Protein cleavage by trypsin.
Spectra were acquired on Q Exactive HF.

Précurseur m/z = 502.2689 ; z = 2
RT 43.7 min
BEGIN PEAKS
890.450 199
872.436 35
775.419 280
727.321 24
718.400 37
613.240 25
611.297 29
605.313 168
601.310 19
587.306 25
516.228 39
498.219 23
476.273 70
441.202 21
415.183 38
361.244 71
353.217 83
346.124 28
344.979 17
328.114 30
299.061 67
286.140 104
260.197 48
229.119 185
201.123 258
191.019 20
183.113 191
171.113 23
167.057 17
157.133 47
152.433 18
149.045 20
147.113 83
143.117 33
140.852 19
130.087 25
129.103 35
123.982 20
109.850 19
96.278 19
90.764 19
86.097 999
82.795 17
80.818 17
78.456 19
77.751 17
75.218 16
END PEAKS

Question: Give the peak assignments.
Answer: 147.113: y1; 260.197: y2; 361.244: y3; 476.273: y4; 605.313: y5; 718.400: y6; 775.419: y7; 890.450: y8; 229.119: b2; 286.140: b3; 129.103: y1-H2O; 130.087: y1-NH3; 587.306: y5-H2O; 872.436: y8-H2O; 727.321: b7-NH3; 201.123: a2; 143.117: GL-CO internal; 171.113: GL internal; 328.114: Q[Deamidated]DT-H2O internal; 346.124: Q[Deamidated]DT internal; 415.183: DGLQ[Deamidated] internal; 86.097: L/I immonium

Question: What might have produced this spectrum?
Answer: LDGLQ[Deamidated]DTIK
Certainty: 99%
Close rivals: none in contention

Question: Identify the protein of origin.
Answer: A-type flagellar hook-associated protein 2 (fliD, O33421, Pseudomonas aeruginosa), residues 415 to 423 (other genes whose proteins hold it: 2).

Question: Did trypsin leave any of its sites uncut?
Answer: It has none.

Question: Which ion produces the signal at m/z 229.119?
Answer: m/z 229.119: b2, the first 2 residues (LD), charge 1+.

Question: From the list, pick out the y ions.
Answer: y1, y2, y3, y4, y5, y6, y7 and y8.